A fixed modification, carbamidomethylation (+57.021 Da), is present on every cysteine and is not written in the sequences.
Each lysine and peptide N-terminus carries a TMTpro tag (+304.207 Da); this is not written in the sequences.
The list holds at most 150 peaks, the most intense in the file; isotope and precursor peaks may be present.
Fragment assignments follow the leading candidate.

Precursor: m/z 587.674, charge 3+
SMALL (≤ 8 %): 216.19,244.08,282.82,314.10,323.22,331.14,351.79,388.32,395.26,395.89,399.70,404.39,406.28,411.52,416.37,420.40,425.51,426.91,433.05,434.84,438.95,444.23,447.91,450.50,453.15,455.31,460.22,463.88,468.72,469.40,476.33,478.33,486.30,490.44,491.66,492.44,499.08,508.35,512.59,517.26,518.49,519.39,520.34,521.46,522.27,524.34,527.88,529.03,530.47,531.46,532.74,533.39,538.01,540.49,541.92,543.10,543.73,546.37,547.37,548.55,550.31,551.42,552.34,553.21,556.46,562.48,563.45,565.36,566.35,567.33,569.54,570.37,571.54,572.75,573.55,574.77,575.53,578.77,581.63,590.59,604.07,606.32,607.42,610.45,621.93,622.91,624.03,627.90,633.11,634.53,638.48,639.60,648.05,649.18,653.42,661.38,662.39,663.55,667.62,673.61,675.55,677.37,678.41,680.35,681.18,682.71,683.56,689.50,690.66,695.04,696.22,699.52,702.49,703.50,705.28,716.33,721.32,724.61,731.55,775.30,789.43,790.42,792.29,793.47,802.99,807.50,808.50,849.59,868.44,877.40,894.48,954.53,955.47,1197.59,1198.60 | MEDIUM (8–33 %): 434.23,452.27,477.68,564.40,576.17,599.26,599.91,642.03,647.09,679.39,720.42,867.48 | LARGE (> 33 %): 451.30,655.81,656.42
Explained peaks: 451.30 y1 | 655.81 b9^2 | 599.26 b8^2 | 564.40 y2 | 679.39 y3 | 867.48 b5 | 452.27 y1 iso1 | 434.23 b5^2 | 477.68 b6^2 | 647.09 b9-18^2 | 720.42 b4 | 519.39 b2 | 954.53 b6 | 1197.59 b8 | 541.92 b7^2 | 447.91 y5^2 | 404.39 y4^2 | 868.44 b5 iso1 | 532.74 b7-18^2 | 680.35 y3 iso1 | 468.72 b6-18^2 | 565.36 y2 iso1 | 606.32 b3 | 1198.60 b8 iso1 | 521.46 y6^2 | 955.47 b6 iso1 | 661.38 y3-18 | 807.50 y4 | 721.32 b4 iso1 | 607.42 b3 iso1 | 520.34 b2 iso1 | 808.50 y4 iso1
Call: TISNFSQDIK (confident, 99%)
Elemental formula: C66[13C]14H131N15[15N]4O24; Monoisotopic mass: 1759.9965 Da; Intensity explained: 62%; Source protein: Plastin 1 (Pls1, A0A0G2QC04); Protein positions: 287-296; Taxon: Rattus norvegicus; Measured neutral mass: 1760.000 Da; Residues whose order the peaks leave open: T1-I2

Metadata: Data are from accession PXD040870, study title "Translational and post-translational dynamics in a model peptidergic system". This sample is of Rattus norvegicus origin. Recorded for this sample: strain: Sprague Dawley; material: supraoptic nucleus (neuronal cell bodies); group: treatments mixed within TMT plex: control and 48 h water deprivation; fraction: 13. Proteins were subjected to digestion with trypsin. Mass spectrometer: Orbitrap Fusion Lumos. Fragmentation method: CID. Fragments were measured at unit resolution, so match them within 0.5 m/z.